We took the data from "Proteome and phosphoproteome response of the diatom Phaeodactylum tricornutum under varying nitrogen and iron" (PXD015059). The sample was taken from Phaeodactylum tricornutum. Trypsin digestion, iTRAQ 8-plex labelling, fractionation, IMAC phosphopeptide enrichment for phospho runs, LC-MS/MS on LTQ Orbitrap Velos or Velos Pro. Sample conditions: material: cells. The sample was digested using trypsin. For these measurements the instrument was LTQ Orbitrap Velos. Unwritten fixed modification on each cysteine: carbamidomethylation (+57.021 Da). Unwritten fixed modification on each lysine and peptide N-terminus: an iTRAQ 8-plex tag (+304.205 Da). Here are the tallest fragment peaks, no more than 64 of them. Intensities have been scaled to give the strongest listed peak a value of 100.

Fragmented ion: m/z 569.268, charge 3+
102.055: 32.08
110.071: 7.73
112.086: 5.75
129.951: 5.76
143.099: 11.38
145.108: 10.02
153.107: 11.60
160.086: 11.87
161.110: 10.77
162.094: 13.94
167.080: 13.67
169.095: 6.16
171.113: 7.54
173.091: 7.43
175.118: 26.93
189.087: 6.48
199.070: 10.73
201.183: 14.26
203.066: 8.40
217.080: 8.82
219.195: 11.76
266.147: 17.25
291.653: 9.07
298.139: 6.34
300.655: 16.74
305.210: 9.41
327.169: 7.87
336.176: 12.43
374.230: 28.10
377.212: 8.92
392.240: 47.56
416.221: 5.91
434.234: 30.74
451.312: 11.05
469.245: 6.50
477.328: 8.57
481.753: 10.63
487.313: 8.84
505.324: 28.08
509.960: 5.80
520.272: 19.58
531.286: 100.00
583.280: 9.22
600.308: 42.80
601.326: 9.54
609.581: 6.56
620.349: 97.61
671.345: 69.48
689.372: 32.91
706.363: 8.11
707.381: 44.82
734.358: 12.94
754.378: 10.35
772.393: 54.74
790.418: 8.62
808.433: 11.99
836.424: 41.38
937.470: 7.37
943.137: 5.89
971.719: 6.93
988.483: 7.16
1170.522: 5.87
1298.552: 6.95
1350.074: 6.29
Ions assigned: {"y1+ +R": 175.118, "y3+ +TT": 377.212, "y4+ +G": 434.234, "y5+ +P": 531.286, "y5++": 266.147, "b1+ +S": 392.240, "b2+ +I": 505.324, "b3+ +D": 620.349, "b4+ +S": 707.381, "b5+ +E": 836.424, "b6+ +T": 937.470, "y4-H2O+": 416.221, "y6-H3PO4+": 600.308, "y6-H3PO4++": 300.655, "y7-H3PO4+": 671.345, "y7-H3PO4++": 336.176, "y8-H3PO4+": 772.393, "b2-H2O+": 487.313, "b4-H2O+": 689.372, "a2+": 477.328, "a5+": 808.433, "internal-TA": 173.091, "internal-SE-CO": 189.087, "internal-SE-H2O": 199.070, "internal-DS": 203.066, "internal-SE": 217.080, "immonium E": 102.055, "immonium R-NH3": 112.086, "cleaved tag": 305.210}
Matches:
#1 SIDSETAS(ph)PGTTR, firm, 99%
Modifications: phosphorylation on S8
Formula: C59[13C]7H113N19[15N]O30P
Monoisotopic mass: 1704.7874 Da
Intensity explained: 70%
Protein's organism: Phaeodactylum tricornutum
Observed mass: 1704.782 Da